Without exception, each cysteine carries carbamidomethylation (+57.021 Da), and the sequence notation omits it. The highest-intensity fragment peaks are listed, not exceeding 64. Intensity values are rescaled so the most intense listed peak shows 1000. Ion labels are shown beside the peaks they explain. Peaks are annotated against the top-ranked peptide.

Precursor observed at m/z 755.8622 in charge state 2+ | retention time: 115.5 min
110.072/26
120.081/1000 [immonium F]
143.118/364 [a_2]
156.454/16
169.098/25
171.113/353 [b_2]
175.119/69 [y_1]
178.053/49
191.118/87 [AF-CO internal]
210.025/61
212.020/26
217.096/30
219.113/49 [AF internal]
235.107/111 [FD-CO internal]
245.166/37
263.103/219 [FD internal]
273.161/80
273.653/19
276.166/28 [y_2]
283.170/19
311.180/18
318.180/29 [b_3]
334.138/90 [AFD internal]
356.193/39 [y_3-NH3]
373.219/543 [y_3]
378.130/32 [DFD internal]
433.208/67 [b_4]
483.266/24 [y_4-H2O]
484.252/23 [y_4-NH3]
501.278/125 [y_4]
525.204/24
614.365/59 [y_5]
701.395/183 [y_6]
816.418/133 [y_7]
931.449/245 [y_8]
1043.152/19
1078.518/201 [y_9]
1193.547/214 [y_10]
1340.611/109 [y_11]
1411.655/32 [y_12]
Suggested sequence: VAFDFDDSLQPTR [very strong]
Mods: none
Molecular formula: C67H99N17O23
Monoisotopic mass: 1509.7100 Da
Precursor mass error: -0.1 ppm
Share of listed intensity explained: 91%
Bonds covered: 12 of 12
Protein match: Enoyl-CoA hydratase/isomerase domain-containing protein (LtaPh_3633800, A0A640KUU3)
Protein positions: 110-122
Precursor neutral mass: 1509.710 Da
Residues whose order the peaks leave open: none

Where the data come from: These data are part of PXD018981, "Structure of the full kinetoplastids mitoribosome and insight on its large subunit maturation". The study covers Leishmania tarentolae and Trypanosoma cruzi cruzi. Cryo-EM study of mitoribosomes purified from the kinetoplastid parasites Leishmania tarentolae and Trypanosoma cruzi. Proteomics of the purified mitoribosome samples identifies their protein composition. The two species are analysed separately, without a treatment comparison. Protease used: trypsin. MS instrument: Q Exactive.